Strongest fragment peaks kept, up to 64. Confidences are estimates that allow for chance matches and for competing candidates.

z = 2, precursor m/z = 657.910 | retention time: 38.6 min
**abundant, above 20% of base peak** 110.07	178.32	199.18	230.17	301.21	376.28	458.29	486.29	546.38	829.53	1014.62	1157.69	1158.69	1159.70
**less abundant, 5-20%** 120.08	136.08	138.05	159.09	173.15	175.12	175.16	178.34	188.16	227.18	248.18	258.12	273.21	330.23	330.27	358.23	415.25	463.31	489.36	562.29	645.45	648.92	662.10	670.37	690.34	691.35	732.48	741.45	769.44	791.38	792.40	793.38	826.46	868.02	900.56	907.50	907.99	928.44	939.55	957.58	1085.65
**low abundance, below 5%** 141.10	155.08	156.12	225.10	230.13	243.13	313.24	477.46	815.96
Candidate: [TMT6plex]-AGGAPSVGIK[TMT6plex] (confidence 99%)
PTMs: a TMT 6/10/11-plex tag on the N-terminus and a TMT 6/10/11-plex tag on K10
Matched intensity: 51%
Cleavages seen: 9 of 9
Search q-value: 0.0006
Protein match: Proteasome subunit alpha type-2 (PSMA2, P25787)
Protein's organism: Homo sapiens
Neutral mass: 1313.805 Da
Cleavage: one end was not made by the enzyme
Stretches of unproven order: none
Marked peaks:
230.17,whole tag
829.53,y6
376.28,y1
486.29,b4
546.38,y3
1014.62,y9
458.29,a4
301.21,b1
826.46,b8
415.25,b3
769.44,b7
670.37,b6
273.21,a1
939.55,b9
741.45,a7
358.23,b2
732.48,y5
645.45,y4
489.36,y2
330.23,a2

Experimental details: Species of origin: Homo sapiens. The sample: material: cultured cells. The protein sample was treated with trypsin for digestion. Recorded with HCD fragmentation (instrument: Orbitrap Fusion Lumos).